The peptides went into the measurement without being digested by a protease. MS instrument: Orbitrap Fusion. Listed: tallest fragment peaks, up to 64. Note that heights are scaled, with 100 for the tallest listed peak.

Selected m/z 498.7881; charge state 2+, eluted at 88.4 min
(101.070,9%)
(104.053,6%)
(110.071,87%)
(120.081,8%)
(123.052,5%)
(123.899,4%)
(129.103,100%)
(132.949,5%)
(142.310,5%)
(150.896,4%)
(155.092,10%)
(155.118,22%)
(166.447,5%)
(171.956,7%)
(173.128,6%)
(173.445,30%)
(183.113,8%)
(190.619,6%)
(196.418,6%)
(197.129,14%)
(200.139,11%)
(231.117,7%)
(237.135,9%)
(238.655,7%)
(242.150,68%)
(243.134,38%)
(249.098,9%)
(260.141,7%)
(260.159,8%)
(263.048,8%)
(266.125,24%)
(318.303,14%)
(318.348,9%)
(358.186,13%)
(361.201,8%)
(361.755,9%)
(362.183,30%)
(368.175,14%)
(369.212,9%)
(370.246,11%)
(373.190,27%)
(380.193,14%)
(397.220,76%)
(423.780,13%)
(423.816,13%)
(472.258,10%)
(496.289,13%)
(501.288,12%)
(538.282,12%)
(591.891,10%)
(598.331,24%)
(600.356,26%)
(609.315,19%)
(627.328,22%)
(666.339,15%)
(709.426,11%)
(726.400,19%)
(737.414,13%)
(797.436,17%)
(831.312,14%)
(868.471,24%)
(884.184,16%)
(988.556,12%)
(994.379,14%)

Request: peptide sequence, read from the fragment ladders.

The precursor, m/z 498.7881 with charge state 2+, has neutral mass 995.562 Da.

Reading from the C-terminal end, the y series starts at water plus a proton (19.018):
y2 260.159: +241.141 = a gap (could be L/I + Q, in either order)
y3 397.220: +137.061 = H
y4 496.289: +99.069 = V
y5 627.328: +131.039 = M
y6 726.400: +99.072 = V
y7 797.436: +71.036 = A
y8 868.471: +71.035 = A
From the last y ion to the intact peptide (MH+): 128.10 = K

Series: b; read from: N-terminus; start: a proton (1.007):
b2 200.139: +199.132 = a gap (could be A + K, in either order)
b4 370.246: +170.107 = a gap (could be A + V, or G + L/I, in either order)
b5 501.288: +131.042 = M
b6 600.356: +99.068 = V
b7 737.414: +137.058 = H
What is left from the last b ion to MH+ less water: 241.14 = a gap (could be L/I + Q, in either order)

Partial sequence: KAAVMVH[241.141].

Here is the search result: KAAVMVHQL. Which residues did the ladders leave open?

The gap of 241.141 is QL, calculated 241.143.
Peptide mass: 995.559 Da (calculated).

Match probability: 99%
Identified fragments: 110.071 H immonium, 397.220 y3, 242.150 y2-H2O, 243.134 y2-NH3, 373.190 internal AAVM, 600.356 b6, 868.471 y8, 627.328 y5, 726.400 y6, 797.436 y7, 380.193 y3-NH3, 368.175 internal MVH, 496.289 y4, 737.414 b7, 501.288 b5, 200.139 b2, 370.246 b4, 369.212 b7++, 101.070 Q immonium, 260.159 y2, 183.113 b2-NH3, 104.053 M immonium